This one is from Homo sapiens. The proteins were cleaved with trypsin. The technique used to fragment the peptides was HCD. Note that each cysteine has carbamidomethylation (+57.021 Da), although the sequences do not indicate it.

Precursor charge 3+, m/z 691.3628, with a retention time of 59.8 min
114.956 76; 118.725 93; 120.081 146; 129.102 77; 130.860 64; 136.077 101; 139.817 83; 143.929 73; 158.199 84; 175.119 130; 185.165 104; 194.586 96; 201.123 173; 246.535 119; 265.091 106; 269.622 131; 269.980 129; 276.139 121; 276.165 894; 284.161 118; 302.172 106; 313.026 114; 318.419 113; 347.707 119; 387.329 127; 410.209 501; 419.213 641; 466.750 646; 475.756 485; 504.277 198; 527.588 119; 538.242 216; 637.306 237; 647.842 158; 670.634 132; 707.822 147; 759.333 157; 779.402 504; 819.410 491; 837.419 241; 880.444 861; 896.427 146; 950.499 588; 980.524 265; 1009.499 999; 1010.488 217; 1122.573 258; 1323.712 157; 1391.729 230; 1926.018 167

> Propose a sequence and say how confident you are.
HREDVLSLLETFQLDTR
Probability: 0.99
Close rivals: n/a

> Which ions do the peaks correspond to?
1009.50	y(8)
276.17	y(2)
880.44	y(7)
466.75	b(8)-H2O++
419.21	b(7)++
950.50	b(8)
779.40	y(6)
410.21	b(7)-H2O++
819.41	b(7)-H2O
475.76	b(8)++
1122.57	y(9)
837.42	b(7)
637.31	b(5)
538.24	b(4)
504.28	y(4)
201.12	LS internal
120.08	immonium F
269.62	b(4)++
175.12	y(1)

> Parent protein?
Fanconi anemia group D2 protein (FANCD2, Q9BXW9), residues 1320 to 1336.

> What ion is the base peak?
The annotation at m/z 1009.499 is y(8), which stands for the last 8 residues (ETFQLDTR), charge 1+.

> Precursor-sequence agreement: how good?
The theoretical m/z is 691.3639, which gives an error of -1.6 ppm.

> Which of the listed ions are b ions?
b4, b5, b7 and b8.